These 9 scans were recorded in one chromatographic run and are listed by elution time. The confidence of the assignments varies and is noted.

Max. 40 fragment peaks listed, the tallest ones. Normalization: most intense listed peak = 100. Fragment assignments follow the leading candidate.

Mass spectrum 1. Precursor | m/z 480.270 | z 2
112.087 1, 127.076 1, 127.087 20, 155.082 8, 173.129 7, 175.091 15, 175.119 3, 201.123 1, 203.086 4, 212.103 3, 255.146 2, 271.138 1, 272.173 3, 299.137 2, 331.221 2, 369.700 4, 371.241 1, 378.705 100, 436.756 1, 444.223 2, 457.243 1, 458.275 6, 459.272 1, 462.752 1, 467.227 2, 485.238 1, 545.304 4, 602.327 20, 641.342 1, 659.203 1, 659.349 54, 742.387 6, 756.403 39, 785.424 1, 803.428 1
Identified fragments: {"112.09": "immonium R-NH3", "173.13": "a2", "175.12": "y1", "201.12": "b2", "331.22": "y2", "436.76": "y7 2+", "742.39": "y6-NH3", "785.42": "b7"}
Match: SLGELERR
Posterior probability: 90%
Explained intensity: 7% | Cleavages seen: 4 of 7 | Source protein: DUF4851 domain-containing protein (DVU_0659, Q72EB9) | Measured neutral mass: 958.525 Da | Order not fixed by the main ion series: G3-E6
Likely interfering peptide: AMPGGSSVPR/2 at m/z 479.75, with b2 203.09, y2 272.17, y3 371.24, y4 458.28, y5 545.30, y6 602.33, y7 659.35, y8 756.40

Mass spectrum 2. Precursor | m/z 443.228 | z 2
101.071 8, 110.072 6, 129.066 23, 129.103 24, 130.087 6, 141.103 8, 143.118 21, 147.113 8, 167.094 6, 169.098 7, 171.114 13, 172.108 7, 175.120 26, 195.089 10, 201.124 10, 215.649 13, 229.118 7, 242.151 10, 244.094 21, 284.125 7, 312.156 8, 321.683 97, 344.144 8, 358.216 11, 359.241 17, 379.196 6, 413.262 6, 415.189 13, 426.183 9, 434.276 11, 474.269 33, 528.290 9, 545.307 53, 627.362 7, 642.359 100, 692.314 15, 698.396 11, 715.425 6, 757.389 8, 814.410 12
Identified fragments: {"101.07": "a2", "129.07": "b2", "141.10": "int. PA-CO", "169.10": "int. PA", "175.12": "y1", "201.12": "int. DL-CO", "229.12": "int. DL", "244.09": "b3", "284.13": "int. DPA", "321.68": "y6 2+", "359.24": "y3", "379.20": "y7 2+", "474.27": "y4", "545.31": "y5", "642.36": "y6", "757.39": "y7", "814.41": "y8"}
Match: AGDPADLAR
Posterior probability: 99%
Explained intensity: 65% | Cleavages seen: 7 of 8 | Source protein: Glycosyl transferase, group 1 family protein (DVU_2995, Q726W1) | Measured neutral mass: 884.441 Da | Order not fixed by the main ion series: L7-A8

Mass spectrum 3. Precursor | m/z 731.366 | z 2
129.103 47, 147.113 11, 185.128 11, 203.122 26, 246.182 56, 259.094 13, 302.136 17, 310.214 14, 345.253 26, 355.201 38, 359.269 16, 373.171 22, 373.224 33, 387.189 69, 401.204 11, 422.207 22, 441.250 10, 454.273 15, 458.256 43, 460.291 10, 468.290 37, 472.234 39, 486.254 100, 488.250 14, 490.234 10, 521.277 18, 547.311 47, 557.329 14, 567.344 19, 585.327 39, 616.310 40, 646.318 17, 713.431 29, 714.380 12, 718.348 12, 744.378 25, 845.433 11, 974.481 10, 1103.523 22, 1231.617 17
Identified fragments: {"203.12": "a2", "259.09": "y2-H2O", "488.25": "b4", "616.31": "y10 2+", "718.35": "b6", "744.38": "y6", "845.43": "y7", "974.48": "y8", "1103.52": "y9", "1231.62": "y10"}
Match: MVKEETPKIEEE
Posterior probability: 90%
Explained intensity: 18% | Cleavages seen: 5 of 11 | Source protein: Cell division protein SepF (MMP1643, Q6LWR4) | Measured neutral mass: 1460.717 Da | Order not fixed by the main ion series: M1-V2, P7-E12

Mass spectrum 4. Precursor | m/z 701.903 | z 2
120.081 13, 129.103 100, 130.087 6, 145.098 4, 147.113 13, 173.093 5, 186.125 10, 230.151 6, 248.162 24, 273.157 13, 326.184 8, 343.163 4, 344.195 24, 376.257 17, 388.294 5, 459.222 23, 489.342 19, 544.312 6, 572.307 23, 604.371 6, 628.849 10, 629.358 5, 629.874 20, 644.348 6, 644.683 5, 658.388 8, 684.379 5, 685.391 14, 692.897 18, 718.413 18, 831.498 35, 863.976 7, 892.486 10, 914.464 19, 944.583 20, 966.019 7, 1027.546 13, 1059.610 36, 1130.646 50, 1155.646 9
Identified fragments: {"129.10": "y1-H2O", "130.09": "y1-NH3", "147.11": "y1", "186.13": "int. GK", "230.15": "y2-H2O", "248.16": "y2", "273.16": "b3", "326.18": "b4-H2O", "343.16": "int. LND", "344.20": "b4", "376.26": "y3", "459.22": "b5", "489.34": "y4", "544.31": "a6", "572.31": "b6", "604.37": "y5", "628.85": "b12 2+", "629.87": "y11 2+", "658.39": "y12 2+", "685.39": "b7", "692.90": "p-H2O 2+", "718.41": "y6", "831.50": "y7", "914.46": "b9", "944.58": "y8", "1027.55": "b10", "1059.61": "y9", "1130.65": "y10", "1155.65": "b11"}
Match: SGKADILNDIKTK
Posterior probability: 99%
Explained intensity: 89% | Cleavages seen: 12 of 12 | Source protein: ATP synthase subunit alpha (atpA, Q72E02) | Measured neutral mass: 1401.791 Da | Order not fixed by the main ion series: none

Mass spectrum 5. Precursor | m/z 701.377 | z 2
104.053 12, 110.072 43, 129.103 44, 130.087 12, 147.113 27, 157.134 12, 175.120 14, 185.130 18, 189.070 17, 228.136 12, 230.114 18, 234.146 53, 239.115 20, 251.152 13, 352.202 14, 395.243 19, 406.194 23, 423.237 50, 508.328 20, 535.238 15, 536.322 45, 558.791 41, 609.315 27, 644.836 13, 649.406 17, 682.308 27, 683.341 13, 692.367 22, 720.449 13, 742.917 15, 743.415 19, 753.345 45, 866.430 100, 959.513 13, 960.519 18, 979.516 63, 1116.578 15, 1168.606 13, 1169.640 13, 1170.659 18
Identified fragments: {"110.07": "immonium H", "129.10": "y1-H2O", "130.09": "y1-NH3", "147.11": "y1", "157.13": "a2", "185.13": "b2", "234.15": "y2", "239.12": "int. TH", "251.15": "int. HI", "352.20": "int. THI", "395.24": "a4", "406.19": "y4", "423.24": "b4", "508.33": "a5", "535.24": "y5", "536.32": "b5", "558.79": "y10 2+", "609.32": "y11 2+", "644.84": "y12 2+", "649.41": "b6", "682.31": "y6", "692.37": "p-H2O 2+", "720.45": "b7", "753.35": "y7", "866.43": "y8", "979.52": "y9", "1116.58": "y10", "1168.61": "b11"}
Match: LATHILAFEGDSK
Posterior probability: 99%
Explained intensity: 82% | Cleavages seen: 11 of 12 | Source protein: Energy-dependent translational throttle protein EttA (ettA, Q728L7) | Measured neutral mass: 1400.739 Da | Order not fixed by the main ion series: G10-D11

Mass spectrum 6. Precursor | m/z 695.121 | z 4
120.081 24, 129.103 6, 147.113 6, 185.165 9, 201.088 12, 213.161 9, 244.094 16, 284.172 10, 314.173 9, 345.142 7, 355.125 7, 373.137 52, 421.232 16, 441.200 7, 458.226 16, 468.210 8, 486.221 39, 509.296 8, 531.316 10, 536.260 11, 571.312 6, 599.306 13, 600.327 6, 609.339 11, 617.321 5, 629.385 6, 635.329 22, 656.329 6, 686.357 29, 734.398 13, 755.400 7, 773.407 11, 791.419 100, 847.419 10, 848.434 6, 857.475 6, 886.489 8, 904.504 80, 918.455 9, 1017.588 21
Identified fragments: {"120.08": "immonium F", "129.10": "y1-H2O", "147.11": "y1", "185.17": "a2", "213.16": "b2", "531.32": "y5", "847.42": "y8", "918.46": "y9"}
Match: IVVTMQGKDRLDALTAFADNSPSSLK
Posterior probability: 60%
Measured neutral mass: 2776.455 Da

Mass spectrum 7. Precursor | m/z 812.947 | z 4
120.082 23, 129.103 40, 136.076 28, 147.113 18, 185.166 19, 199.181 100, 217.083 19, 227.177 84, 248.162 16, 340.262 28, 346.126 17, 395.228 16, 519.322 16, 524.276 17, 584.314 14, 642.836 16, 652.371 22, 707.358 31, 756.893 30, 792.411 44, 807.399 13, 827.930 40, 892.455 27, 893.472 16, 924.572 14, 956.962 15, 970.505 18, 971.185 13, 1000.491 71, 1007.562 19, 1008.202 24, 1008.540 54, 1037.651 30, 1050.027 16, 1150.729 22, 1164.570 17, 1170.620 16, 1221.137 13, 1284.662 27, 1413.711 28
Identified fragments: {"120.08": "immonium F", "129.10": "y1-H2O", "136.08": "immonium Y", "147.11": "y1", "199.18": "a2", "217.08": "int. SE", "227.18": "b2", "248.16": "y2", "340.26": "b3", "346.13": "int. SEE", "395.23": "y3", "519.32": "b9 2+", "524.28": "y4", "642.84": "y10 2+", "652.37": "y5", "707.36": "y11 2+", "756.89": "y12 2+", "792.41": "y13 2+", "827.93": "y14 2+", "892.46": "y15 2+", "956.96": "y16 2+", "970.51": "y25 3+", "1000.49": "y17 2+", "1007.56": "y8", "1008.20": "y26 3+", "1008.54": "y26 3+ isotope", "1037.65": "b9", "1050.03": "y18 2+", "1150.73": "b10", "1170.62": "y9", "1284.66": "y10", "1413.71": "y11"}
Match: IIIVQNKIDLVSEEAAVENYNQIKEFTK
Posterior probability: 99%
Explained intensity: 89% | Cleavages seen: 19 of 27 | Source protein: Translation initiation factor 2 subunit gamma (eif2g, Q6LXY6) | Measured neutral mass: 3247.759 Da | Order not fixed by the main ion series: V4-D9, N21-I23

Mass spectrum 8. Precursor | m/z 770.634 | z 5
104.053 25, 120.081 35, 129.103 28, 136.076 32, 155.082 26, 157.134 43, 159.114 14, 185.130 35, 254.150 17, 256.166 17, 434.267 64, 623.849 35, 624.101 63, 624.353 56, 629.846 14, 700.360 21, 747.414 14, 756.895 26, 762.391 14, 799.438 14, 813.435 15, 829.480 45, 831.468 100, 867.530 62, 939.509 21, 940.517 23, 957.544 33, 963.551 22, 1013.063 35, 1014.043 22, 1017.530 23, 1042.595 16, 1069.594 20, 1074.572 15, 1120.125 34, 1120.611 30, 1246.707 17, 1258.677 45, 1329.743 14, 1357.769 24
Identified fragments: {"120.08": "immonium F", "136.08": "immonium Y", "155.08": "int. PG", "157.13": "a2", "185.13": "b2", "254.15": "int. GVP", "256.17": "b3", "434.27": "y7 2+", "629.85": "b12 2+", "747.41": "b15-H2O 2+", "831.47": "y22 3+", "867.53": "y7", "939.51": "y16 2+", "1013.06": "y17 2+", "1017.53": "b9", "1069.59": "y18 2+", "1120.13": "y19 2+", "1246.71": "y22 2+", "1258.68": "b12", "1357.77": "b13"}
Match: ALAAIYREELAGVPGVTLFATRPEDDIIPHIFVVR
Posterior probability: 90%
Explained intensity: 56% | Cleavages seen: 10 of 34 | Source protein: Aminotransferase, DegT/DnrJ/EryC1/StrS family (DVU_0075, Q72FY8) | Measured neutral mass: 3848.134 Da | Order not fixed by the main ion series: A1-L2, A4-E9, L10-G12, P14-V16, A20-I28, P29-R35

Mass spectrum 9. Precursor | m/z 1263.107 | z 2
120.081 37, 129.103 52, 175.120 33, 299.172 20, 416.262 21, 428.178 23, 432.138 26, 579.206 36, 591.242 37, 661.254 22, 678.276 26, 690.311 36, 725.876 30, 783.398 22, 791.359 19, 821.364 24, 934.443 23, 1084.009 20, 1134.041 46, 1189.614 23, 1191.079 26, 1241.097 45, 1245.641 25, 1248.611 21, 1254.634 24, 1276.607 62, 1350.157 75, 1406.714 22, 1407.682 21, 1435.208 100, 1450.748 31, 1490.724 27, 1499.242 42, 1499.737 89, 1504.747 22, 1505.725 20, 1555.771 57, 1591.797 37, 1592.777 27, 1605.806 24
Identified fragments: {"129.10": "y1-H2O", "428.18": "b5", "591.24": "b6", "690.31": "b7", "821.36": "b8", "934.44": "b9", "1189.61": "y11", "1504.75": "y13", "1591.80": "y14"}
Match: SPDGAYVMISWEEAEAMLLDGLK
Posterior probability: 90%
Explained intensity: 20% | Cleavages seen: 7 of 22 | Source protein: Menaquinone reductase, molybdopterin-binding-like subunit (qrcB, Q72E84) | Measured neutral mass: 2524.199 Da | Order not fixed by the main ion series: S1-A5, W11-E12, E13-K23

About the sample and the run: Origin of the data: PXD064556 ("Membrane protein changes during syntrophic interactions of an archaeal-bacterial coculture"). The study's record names Nitratidesulfovibrio vulgaris str. Hildenborough and Methanococcus maripaludis S2. Sample conditions: material: whole cells; medium: CCMA medium, anaerobic, 37 °C; time: stationary phase. The proteins were cleaved with trypsin. Fragmentation by HCD; spectra measured on Orbitrap Exploris 480.